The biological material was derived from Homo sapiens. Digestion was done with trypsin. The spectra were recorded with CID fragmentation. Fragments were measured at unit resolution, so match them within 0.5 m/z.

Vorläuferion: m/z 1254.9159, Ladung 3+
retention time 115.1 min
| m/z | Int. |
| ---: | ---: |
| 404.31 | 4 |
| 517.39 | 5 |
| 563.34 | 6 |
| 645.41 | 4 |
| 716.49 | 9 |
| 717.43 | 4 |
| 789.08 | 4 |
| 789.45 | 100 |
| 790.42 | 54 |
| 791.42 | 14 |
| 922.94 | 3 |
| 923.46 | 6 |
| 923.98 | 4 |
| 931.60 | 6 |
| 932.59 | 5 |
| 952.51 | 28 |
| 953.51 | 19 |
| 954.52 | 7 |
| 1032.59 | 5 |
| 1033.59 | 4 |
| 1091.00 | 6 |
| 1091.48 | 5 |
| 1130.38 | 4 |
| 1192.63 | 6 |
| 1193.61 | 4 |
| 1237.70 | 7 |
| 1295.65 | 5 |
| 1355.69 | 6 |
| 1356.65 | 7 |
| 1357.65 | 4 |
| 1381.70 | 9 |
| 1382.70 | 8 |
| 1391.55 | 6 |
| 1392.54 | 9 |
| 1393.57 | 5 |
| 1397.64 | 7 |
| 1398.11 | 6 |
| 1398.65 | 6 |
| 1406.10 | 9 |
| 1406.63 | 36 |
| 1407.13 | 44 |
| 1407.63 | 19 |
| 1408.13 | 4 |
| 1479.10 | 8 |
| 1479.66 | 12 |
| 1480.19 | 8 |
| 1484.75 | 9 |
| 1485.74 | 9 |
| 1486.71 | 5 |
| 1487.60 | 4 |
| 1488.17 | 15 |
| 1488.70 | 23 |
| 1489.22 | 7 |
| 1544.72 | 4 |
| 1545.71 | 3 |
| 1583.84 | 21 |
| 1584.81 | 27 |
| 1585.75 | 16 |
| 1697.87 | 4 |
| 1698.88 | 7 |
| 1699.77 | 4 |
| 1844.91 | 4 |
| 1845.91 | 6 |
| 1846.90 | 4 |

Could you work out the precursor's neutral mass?
Mass (neutral) 3761.726 Da, computed as (m/z − 1.00728) × 3.

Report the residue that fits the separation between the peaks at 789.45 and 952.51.
Spacing 163.06 -> tyrosine (Y), residue mass 163.06.

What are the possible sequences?
[TMTpro]-VIGAASQTC[Carbamidomethyl]YEVNFDDGSYSDNLYPESITSR [almost certain]

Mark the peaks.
[(789.45, "y7"), (790.42, "y7 isotope"), (1406.63, "b23^2+"), (952.51, "y8"), (1583.84, "b12"), (953.51, "y8 isotope"), (1488.17, "b24^2+"), (716.49, "b5"), (1485.74, "b11 isotope"), (1381.70, "y12"), (1484.75, "b11"), (1382.70, "y12 isotope"), (563.34, "y5"), (931.60, "b7"), (1355.69, "b10"), (1192.63, "b9"), (517.39, "b2"), (1032.59, "b8"), (932.59, "b7 isotope"), (1697.87, "b13"), (1844.91, "b14"), (1193.61, "b9 isotope"), (717.43, "b5 isotope"), (645.41, "b4"), (404.31, "b1"), (1544.72, "y13"), (1545.71, "y13 isotope")]

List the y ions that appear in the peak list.
y5, y7, y8, y12 and y13.